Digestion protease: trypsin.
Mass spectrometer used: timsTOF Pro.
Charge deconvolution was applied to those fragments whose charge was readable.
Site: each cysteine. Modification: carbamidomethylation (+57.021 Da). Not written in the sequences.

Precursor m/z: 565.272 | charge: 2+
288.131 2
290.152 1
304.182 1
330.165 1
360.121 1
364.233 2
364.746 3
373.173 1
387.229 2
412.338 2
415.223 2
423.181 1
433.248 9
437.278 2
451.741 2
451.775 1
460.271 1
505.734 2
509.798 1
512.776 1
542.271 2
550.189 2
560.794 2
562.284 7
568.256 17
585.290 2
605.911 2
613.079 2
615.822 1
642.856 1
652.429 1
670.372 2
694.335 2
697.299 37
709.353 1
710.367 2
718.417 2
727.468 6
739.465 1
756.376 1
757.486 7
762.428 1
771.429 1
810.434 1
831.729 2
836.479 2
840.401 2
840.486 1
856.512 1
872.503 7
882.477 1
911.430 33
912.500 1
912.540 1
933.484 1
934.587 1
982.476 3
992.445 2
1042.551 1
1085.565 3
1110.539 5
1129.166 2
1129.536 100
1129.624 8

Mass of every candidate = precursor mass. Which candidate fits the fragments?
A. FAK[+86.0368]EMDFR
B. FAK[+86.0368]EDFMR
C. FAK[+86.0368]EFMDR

Option C. Matched b and y ion counts: 6 for A, 6 for B and 8 for C.

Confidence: 90%
Interpreted peaks: 568.256 is y4; 697.299 is y5; 911.430 is y6; 982.476 is y7; 433.248 is b3; 562.284 is b4; 709.353 is b5; 840.401 is b6; 1129.536 is precursor